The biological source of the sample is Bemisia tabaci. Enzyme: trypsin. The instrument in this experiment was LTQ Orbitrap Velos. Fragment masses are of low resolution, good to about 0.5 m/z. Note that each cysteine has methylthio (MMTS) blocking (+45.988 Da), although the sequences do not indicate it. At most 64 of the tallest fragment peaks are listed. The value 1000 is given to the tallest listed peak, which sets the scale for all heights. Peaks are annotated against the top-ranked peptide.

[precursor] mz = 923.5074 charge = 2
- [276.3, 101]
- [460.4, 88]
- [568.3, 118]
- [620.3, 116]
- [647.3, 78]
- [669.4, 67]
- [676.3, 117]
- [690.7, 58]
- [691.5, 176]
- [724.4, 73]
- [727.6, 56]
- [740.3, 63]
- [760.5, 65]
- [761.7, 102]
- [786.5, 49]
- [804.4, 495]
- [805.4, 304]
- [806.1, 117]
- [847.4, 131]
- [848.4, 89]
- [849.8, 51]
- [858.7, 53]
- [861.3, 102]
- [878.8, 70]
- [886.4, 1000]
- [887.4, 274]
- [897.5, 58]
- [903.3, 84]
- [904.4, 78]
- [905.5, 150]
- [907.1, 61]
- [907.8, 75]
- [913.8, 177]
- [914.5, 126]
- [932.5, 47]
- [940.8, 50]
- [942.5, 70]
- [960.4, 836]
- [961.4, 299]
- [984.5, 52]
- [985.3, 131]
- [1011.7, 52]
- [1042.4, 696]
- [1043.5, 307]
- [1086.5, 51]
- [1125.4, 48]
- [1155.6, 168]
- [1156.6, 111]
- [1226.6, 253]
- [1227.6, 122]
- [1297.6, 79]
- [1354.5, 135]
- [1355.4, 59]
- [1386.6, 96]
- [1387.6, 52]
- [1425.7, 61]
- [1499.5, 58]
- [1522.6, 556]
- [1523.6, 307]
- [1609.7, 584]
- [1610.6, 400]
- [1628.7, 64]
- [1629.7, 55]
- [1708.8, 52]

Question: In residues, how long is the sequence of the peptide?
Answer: A total of 19 residues.

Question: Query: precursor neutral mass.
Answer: (m/z − 1.00728) × 2 = 1845.000 Da.

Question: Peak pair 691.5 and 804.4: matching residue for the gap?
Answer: Observed 112.9, residue mass 113.1, matched to leucine or isoleucine (L/I).

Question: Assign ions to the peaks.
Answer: {"y4": 460.4, "y6 +TD": 676.3, "y8 +PL": 886.4, "y9 +V": 985.3, "y10 +G": 1042.4, "y11 +I": 1155.6, "y12 +A": 1226.6, "y13 +A": 1297.6, "y14 +G": 1354.5, "y15 +A": 1425.7, "y16 +P": 1522.6, "y16^2+": 761.7, "y17 +S": 1609.7, "y18 +V": 1708.8, "b7": 620.3, "b8 +A": 691.5, "b9 +I": 804.4, "b10 +G": 861.3, "b11 +V": 960.4, "b15": 1386.6, "b17 +LE": 1628.7, "b9-H2O": 786.5, "b11-H2O": 942.5, "a11": 932.5, "parent-H2O^2+": 914.5, "b9 isotope": 805.4, "y8 isotope": 887.4, "b11 isotope": 961.4, "y10 isotope": 1043.5, "y11 isotope": 1156.6, "y12 isotope": 1227.6, "y14 isotope": 1355.4, "b15 isotope": 1387.6, "y16 isotope": 1523.6, "y17 isotope": 1610.6, "b17 isotope": 1629.7}

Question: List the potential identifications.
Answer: HVSPAGAAIGVPLTDLEAK
Confidence in the match: very high, 99%

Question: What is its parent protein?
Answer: Bifunctional purine biosynthesis protein ATIC (BEMITA_LOCUS14135, A0A9P0APQ9), residues 268 to 286.

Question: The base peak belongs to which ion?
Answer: m/z: 886.4 | Ion: y8 | Description: the last 8 residues (PLTDLEAK), charge 1+